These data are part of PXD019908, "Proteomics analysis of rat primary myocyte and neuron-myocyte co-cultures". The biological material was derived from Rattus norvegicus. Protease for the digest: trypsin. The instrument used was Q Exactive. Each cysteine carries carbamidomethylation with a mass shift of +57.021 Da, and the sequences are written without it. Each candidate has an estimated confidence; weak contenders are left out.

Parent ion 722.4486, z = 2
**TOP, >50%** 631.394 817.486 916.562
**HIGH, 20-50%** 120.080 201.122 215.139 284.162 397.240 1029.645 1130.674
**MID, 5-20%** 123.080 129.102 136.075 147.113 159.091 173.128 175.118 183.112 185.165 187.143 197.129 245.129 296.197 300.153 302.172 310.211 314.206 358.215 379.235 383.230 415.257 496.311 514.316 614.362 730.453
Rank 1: ISITLVSVPFLVR (prob. 0.99)
Modified residues: none; Chemical formula: C69H118N16O17; Calculated mass: 1442.8861 Da; Precursor mass error: -2.4 ppm; Matched intensity: 86%; Backbone bonds with an ion: 8 of 12; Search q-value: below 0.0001; Residues the ladder does not order: I1-S2, P9-V12
Ion assignments: 120.080 = Imm-F; 173.128 = a2; 175.118 = y1; 183.112 = b2-H2O; 187.143 = IT-CO internal; 197.129 = VP internal; 201.122 = b2; 215.139 = IT internal; 245.129 = PF internal; 284.162 = SVP internal; 296.197 = b3-H2O; 302.172 = SIT internal; 314.206 = b3; 383.230 = VSVP internal; 397.240 = b4-H2O; 415.257 = b4; 614.362 = y5-NH3; 631.394 = y5; 730.453 = y6; 817.486 = y7; 916.562 = y8; 1029.645 = y9; 1130.674 = y10